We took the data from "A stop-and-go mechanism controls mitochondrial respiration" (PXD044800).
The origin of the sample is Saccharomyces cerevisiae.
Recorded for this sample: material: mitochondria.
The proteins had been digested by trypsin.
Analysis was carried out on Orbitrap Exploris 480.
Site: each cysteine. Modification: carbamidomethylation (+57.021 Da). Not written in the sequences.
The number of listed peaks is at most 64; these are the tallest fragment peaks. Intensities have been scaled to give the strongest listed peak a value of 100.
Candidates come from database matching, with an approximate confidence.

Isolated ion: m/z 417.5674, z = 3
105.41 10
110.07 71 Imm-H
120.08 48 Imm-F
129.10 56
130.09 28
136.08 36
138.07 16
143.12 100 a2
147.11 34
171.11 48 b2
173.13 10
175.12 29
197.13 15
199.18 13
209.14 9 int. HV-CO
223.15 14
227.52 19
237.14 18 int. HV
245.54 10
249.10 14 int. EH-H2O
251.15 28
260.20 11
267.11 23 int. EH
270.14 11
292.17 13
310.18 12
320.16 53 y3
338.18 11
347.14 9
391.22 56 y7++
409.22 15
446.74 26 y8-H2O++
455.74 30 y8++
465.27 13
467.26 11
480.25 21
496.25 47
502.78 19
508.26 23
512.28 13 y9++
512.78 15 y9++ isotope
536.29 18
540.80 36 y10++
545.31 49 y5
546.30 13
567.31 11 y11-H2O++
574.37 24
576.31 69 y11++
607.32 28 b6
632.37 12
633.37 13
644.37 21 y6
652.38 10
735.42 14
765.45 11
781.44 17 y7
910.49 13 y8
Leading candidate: VAGIEHVKPPGF [99%]
PTMs: none
Molecular formula: C59H91N15O15
Share of listed intensity explained: 54%
Cleavages seen: 8 of 11
Source protein: Succinate/fumarate mitochondrial transporter (SFC1, P33303)
Position in protein: 44-55
Species: Saccharomyces cerevisiae
Observed mass: 1249.680 Da
Peptide ends: one end was not made by the enzyme
Order taken from the database: K8-P9, P10-F12